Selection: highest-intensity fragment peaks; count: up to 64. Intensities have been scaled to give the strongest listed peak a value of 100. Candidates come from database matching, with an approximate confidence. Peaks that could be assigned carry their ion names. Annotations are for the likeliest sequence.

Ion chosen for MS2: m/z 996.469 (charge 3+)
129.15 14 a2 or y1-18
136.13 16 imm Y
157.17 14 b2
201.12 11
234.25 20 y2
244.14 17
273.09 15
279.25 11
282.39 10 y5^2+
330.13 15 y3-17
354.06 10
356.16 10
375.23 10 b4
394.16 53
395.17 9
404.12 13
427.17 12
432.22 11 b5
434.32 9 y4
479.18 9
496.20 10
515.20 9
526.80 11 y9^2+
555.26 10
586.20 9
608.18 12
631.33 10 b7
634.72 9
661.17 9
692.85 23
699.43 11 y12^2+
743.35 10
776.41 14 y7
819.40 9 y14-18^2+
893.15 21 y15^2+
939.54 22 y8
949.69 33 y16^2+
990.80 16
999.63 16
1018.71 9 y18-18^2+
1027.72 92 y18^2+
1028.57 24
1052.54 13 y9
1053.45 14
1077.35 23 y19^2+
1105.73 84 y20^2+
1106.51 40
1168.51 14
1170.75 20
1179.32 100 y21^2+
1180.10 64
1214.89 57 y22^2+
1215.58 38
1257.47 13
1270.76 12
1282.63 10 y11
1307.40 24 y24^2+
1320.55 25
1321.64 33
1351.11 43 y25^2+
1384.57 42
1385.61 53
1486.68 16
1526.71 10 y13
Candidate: VGMSGQAFGVGVLEEEDDDIYGRESLSK
Certainty: near certain
Also possible: none in contention
Mods: none
Share of listed intensity explained: 50%
Bonds covered: 20 of 27
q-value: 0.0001
Organism: Xenopus laevis
Measured neutral mass: 2986.385 Da
Order taken from the database: V1-G2, G11-V12, G22-R23, S25-L26, S27-K28

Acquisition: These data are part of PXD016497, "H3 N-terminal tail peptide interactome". The sample was taken from Xenopus laevis. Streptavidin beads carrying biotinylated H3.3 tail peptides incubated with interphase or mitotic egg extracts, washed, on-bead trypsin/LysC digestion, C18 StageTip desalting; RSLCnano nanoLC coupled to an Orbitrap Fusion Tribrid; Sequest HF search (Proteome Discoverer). The sample: material: egg extract; extract: biotinylated H3.3 N-terminal tail peptide pull-down, streptavidin beads. The protein sample was treated with trypsin for digestion. Precursor fragmentation: HCD. Expect fragment mass errors of up to 0.5 m/z.